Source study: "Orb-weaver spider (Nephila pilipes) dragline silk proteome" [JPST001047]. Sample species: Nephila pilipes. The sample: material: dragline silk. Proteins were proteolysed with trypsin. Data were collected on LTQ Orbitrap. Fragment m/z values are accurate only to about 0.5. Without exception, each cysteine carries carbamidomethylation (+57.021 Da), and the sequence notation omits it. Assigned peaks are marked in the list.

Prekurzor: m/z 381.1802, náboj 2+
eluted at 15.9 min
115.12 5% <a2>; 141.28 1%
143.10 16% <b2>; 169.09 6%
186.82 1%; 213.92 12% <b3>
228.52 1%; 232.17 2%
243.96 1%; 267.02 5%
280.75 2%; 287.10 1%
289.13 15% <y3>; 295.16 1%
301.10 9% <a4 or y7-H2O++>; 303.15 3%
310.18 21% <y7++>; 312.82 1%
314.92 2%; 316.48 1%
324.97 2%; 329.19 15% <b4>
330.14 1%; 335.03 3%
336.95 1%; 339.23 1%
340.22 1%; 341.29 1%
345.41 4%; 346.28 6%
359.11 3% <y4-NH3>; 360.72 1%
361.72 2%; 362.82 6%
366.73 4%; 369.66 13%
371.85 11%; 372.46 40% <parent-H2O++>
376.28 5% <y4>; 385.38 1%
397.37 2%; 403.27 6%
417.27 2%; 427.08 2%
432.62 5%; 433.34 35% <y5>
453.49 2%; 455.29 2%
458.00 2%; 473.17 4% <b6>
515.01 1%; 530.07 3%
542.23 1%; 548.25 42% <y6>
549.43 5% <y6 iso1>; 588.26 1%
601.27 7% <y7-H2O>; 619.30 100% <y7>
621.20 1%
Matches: {"AAADGSGGR": 0.99}
Chemical formula: C28H48N12O13 | Theoretical neutral mass: 760.3464 Da | Error: -0.7 ppm | Intensity explained: 73% | Residues the ladder does not order: G7-R9